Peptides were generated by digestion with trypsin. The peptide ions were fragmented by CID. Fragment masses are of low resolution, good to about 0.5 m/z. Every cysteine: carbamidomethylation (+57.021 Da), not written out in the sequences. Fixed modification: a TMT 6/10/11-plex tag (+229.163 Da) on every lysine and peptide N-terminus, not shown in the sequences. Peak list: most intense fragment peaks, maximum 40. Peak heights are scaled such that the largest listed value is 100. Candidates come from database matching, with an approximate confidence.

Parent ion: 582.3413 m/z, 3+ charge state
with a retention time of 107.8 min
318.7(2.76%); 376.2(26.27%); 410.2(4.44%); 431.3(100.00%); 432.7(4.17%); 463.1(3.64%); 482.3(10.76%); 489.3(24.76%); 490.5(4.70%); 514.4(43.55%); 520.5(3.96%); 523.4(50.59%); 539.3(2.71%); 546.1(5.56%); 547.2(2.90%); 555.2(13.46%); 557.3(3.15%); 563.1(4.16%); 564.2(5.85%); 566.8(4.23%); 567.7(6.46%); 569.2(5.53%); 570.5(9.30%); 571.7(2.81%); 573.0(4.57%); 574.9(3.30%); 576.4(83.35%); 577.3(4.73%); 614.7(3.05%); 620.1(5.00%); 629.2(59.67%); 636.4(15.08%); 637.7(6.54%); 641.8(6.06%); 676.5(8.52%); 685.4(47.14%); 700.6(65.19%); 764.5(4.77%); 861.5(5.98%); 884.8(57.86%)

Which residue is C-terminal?
Lysine [K].

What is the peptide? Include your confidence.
{"EPLMPSPQFIK": 0.99}

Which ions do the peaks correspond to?
- 376.2: y1
- 489.3: y2
- 636.4: y3
- 318.7: y3^2
- 764.5: y4
- 861.5: y5
- 431.3: y5^2
- 523.4: y7^2
- 569.2: b3
- 700.6: b4
- 555.2: b8^2
- 629.2: b9^2
- 685.4: b10^2
- 482.3: b7-H2O^2
- 676.5: b10-H2O^2
- 576.4: precursor-H2O^3

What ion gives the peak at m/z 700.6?
That peak, m/z 700.6, is b4: the first 4 residues (EPLM), charge 1+.

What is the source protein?
Mitochondrial import receptor subunit TOM70 (TOMM70, O94826, Homo sapiens), residues 248 to 258 (not unique: other genes encoding it, 2).

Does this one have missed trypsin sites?
Missed cleavages: none.

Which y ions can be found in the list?
y1, y2, y3, y4, y5 and y7.